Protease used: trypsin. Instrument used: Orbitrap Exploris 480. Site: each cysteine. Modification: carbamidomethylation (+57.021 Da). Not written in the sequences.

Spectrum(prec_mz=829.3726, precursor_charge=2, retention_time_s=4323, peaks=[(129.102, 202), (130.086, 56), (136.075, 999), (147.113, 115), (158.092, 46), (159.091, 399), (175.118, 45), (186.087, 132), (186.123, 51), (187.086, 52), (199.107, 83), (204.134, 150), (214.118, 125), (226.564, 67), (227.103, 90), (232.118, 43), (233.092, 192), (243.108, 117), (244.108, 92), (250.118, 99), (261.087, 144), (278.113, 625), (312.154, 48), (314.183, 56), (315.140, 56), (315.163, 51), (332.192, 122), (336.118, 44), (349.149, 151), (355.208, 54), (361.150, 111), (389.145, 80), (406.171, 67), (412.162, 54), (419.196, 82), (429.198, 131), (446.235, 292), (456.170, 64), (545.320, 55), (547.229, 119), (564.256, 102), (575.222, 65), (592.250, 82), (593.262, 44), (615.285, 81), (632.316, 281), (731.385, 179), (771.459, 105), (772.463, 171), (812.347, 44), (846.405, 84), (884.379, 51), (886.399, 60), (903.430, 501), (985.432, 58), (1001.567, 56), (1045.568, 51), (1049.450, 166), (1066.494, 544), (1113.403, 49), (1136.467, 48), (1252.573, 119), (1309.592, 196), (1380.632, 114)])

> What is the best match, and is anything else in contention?
YNAGWYGDVWNQGK, probability 99%

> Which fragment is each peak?
y1-H2O (129.102) | y1-NH3 (130.086) | Y immonium (136.075) | y1 (147.113) | internal NA-CO (158.092) | W immonium (159.091) | internal NA (186.087) | y2-H2O (186.123) | y2 (204.134) | internal NQ (243.108) | internal GW (244.108) | a2 (250.118) | b2-NH3 (261.087) | b2 (278.113) | y3-H2O (314.183) | y3-NH3 (315.163) | y3 (332.192) | internal YGD (336.118) | b3 (349.149) | b4-NH3 (389.145) | b4 (406.171) | y4 (446.235) | a5 (564.256) | b5-NH3 (575.222) | b5 (592.250) | y5-NH3 (615.285) | y5 (632.316) | y6 (731.385) | y7 (846.405) | y8-NH3 (886.399) | y8 (903.430) | y9 (1066.494) | y10 (1252.573) | y11 (1309.592) | y12 (1380.632)

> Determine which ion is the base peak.
The ion Y immonium accounts for m/z 136.075: the immonium ion of tyrosine.

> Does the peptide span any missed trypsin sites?
Missed cleavages: none.